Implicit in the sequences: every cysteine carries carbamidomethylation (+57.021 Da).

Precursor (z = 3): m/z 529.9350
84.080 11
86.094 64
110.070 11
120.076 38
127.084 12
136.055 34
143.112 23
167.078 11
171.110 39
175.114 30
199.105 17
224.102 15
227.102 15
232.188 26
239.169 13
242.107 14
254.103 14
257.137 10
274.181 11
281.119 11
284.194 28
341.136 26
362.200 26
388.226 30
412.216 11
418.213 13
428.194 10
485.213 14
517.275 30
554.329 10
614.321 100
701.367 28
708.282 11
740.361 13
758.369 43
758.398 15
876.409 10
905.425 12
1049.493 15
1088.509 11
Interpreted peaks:
y7+	758.369
b2+	171.110
b8+	701.367
y7-H2O+	740.361
imm K-NH3	84.080
imm L/I	86.094
Leading candidate: LGGKSNSGEGGEDPKR
Reliability: 60%

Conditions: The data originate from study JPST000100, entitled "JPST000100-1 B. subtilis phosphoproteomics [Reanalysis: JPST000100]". The sample is from Bacillus subtilis. Protease: trypsin. Spectra from TripleTOF 5600.